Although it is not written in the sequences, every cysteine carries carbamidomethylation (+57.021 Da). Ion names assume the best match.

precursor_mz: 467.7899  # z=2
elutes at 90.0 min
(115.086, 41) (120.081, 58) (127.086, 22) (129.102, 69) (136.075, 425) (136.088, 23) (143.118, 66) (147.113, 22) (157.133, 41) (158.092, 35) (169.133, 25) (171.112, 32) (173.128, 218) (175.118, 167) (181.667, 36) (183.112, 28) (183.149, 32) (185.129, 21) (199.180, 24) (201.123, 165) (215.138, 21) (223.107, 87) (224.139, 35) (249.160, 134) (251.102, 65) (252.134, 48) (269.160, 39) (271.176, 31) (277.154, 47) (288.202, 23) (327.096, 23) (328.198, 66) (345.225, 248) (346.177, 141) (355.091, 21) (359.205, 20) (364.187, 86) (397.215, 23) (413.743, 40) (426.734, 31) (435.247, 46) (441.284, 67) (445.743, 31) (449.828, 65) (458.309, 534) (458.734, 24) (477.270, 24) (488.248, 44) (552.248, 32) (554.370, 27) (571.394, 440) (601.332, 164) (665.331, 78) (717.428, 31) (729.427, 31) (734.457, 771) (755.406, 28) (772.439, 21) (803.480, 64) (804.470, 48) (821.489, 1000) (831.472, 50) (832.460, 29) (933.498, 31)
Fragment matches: 175.118 y1 | 288.202 y2 | 345.225 y3 | 458.309 y4 | 571.394 y5 | 734.457 y6 | 821.489 y7 | 201.123 b2 | 364.187 b3 | 477.270 b4 | 158.092 y1-NH3 | 271.176 y2-NH3 | 328.198 y3-NH3 | 441.284 y4-NH3 | 554.370 y5-NH3 | 717.428 y6-NH3 | 803.480 y7-H2O | 804.470 y7-NH3 | 183.112 b2-H2O | 346.177 b3-H2O | 173.128 a2 | 143.118 int LG-CO | 171.112 int LG | 223.107 int SY-CO | 249.160 int YL-CO | 251.102 int SY | 277.154 int YL | 136.075 imm Y
Proposed sequence: ISYLLGLR
Confidence in the match: very strong, 99%
Mods: none | Precursor mass error: +0.5 ppm | Intensity explained: 78% | Cleavages seen: 7 of 7 | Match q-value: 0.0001 | Taxon: Mycobacterium tuberculosis | Neutral mass: 933.565 Da | Order not fixed by the main ion series: none

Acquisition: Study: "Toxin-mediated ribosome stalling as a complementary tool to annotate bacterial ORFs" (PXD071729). Taxon: Mycobacterium tuberculosis H37Rv. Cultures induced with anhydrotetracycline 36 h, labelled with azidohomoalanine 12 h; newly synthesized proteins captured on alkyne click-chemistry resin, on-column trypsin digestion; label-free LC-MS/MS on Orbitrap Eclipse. The enzyme used for digestion was trypsin. Source instrument: Orbitrap Eclipse.